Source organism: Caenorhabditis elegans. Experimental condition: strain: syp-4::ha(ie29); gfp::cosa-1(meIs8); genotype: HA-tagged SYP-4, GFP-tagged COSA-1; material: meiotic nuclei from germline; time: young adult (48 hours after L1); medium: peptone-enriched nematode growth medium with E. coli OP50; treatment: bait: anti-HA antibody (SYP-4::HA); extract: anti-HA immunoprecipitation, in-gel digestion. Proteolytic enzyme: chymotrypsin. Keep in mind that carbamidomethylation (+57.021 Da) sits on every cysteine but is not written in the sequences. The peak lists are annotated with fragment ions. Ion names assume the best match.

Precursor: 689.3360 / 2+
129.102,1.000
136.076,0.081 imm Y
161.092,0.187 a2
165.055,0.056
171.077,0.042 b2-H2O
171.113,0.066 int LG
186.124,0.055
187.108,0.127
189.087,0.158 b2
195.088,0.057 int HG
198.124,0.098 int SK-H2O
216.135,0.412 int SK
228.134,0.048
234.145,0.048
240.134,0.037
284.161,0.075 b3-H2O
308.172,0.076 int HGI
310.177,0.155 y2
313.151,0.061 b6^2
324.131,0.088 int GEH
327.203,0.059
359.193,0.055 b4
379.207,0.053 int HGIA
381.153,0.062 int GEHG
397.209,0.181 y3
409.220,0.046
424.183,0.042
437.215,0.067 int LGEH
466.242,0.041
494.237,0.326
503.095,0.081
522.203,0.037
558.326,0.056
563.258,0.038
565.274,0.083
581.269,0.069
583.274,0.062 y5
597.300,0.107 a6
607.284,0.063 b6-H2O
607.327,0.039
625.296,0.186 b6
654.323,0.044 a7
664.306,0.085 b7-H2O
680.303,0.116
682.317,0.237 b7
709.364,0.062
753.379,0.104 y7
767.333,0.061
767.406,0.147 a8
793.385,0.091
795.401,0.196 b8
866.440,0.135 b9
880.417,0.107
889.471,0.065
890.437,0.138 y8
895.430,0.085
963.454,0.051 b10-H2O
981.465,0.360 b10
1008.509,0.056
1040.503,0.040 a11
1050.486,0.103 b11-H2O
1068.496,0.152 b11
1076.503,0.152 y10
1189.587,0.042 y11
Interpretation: TSLGEHGIADSKY, probability 99%
Chemical formula: C59H92N16O22
Calculated monoisotopic mass: 1376.6572 Da
Precursor error: +0.2 ppm
Share of listed intensity explained: 60%
Cleavages seen: 10 of 12
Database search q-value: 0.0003
Protein: Tetratricopeptide SHNi-TPR domain-containing protein (nasp-2, O17687)
Organism: Caenorhabditis elegans
Neutral mass: 1376.657 Da
Order not fixed by the main ion series: T1-S2, K12-Y13